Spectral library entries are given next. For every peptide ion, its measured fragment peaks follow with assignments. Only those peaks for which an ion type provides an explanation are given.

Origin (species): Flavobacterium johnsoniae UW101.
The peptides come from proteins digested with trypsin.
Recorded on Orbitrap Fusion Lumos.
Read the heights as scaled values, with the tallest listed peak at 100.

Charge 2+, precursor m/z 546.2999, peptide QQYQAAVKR
136.075 18 imm Y
175.118 24 y1
239.113 16 b2-H2O
240.097 16 b2-NH3
257.125 7 b2
292.128 7 int. QY
303.213 9 y2
402.281 5 y3
403.161 9 b3-NH3
420.188 8 b3
473.319 19 y4
537.295 100 precursor-H2O^2
544.355 34 y5
602.256 11 b5-NH3
655.389 9 y6-NH3
672.415 32 y6
818.453 7 y7-NH3
835.477 63 y7
Confidence in the match: 99%

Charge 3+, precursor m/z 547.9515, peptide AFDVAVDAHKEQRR
175.118 13 y1
191.117 50 a2
219.112 25 b2
258.144 7 int. KE
334.139 28 b3
454.246 12 y7-NH3^2
462.760 41 y7^2
569.807 27 y9^2
605.325 56 y10^2
646.344 9 y11-NH3^2
654.859 43 y11^2
703.863 13 y12-NH3^2
712.372 100 y12^2
785.911 9 y13^2
Confidence in the match: 99%

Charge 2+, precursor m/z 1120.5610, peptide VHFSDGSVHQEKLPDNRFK
237.134 73 b2
384.202 33 b3
564.324 100 y4
586.261 23 b5
712.302 19 b7-H2O
759.378 14 y6-NH3
776.403 57 y6
889.485 17 y7
1002.507 15 y17^2
1017.583 22 y8
1071.033 22 y18^2
1094.510 17 b10
1111.563 27 precursor-H2O^2
1112.049 31 precursor-NH3^2
1146.618 25 y9
1274.669 18 y10
1275.681 23 y10 13C
1411.736 34 y11
1412.745 44 y11 13C
1446.706 28 b13-H2O
1447.715 30 b13-H2O 13C
1654.867 31 y14
1676.796 24 b15
Confidence in the match: 99%

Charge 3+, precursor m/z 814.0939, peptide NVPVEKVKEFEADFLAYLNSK
169.133 27 int. VP-CO
186.123 100 a2
197.128 17 int. VP
214.118 11 b2
234.145 13 y2
235.107 9 int. AY
240.134 16 int. EK-H2O
258.145 7 int. EK
263.102 3 int. DF
316.115 4 int. EAD
326.171 13 int. PVE
331.161 10 y3-NH3
348.188 28 y3
357.213 4 int. VEK
444.243 4 y4-NH3
447.225 4 int. ADFL
454.265 16 int. PVEK
461.272 20 y4
553.334 11 int. PVEKV
624.336 24 y5
695.372 32 y6
791.429 4 y7-NH3
808.458 16 y7
951.511 3 y16^2
952.007 6 y16^2 13C
955.524 14 y8
1070.554 10 y9
1114.084 8 y19^2
1141.590 12 y10
1546.751 6 y13
1674.838 5 y14
1675.830 6 y14 13C
Confidence in the match: 99%